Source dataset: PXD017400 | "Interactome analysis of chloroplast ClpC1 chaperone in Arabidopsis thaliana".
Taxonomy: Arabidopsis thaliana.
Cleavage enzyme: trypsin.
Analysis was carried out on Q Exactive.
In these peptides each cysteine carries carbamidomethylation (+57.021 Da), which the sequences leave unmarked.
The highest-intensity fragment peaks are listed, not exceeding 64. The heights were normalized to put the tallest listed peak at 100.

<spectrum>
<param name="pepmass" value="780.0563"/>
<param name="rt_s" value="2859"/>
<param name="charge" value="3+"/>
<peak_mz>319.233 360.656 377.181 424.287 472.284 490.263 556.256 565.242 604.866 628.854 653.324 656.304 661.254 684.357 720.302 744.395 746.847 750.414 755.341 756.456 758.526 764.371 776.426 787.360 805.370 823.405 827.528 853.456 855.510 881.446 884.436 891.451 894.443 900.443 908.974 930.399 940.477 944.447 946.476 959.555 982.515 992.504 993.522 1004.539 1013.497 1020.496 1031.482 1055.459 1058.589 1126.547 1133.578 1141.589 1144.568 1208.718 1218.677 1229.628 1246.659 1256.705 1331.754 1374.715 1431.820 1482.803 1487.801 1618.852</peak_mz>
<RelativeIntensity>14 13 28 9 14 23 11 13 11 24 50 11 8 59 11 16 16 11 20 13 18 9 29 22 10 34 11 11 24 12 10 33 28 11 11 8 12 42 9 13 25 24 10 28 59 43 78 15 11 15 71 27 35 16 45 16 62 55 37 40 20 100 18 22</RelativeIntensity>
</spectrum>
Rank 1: PDVFNM(+15.99)MLQILEDGRLTDSK (highly likely, 90%)
Modifications: oxidation on M6; Calculated mass: 2337.1345 Da; Mass error: +5.4 ppm; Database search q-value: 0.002; Neutral mass: 2337.147 Da; Order not fixed by the main ion series: P1-F4, N5-M6, G14-K20
Fragment annotation:
ion	m/z
b6-CH4SO	656.30
b6	720.30
y13^2	744.40
y7	776.43
y8	891.45
y16^2	940.48
y9	1020.50
y10	1133.58
y11-NH3	1229.63
y11	1246.66
y12	1374.72
y13	1487.80
y14	1618.85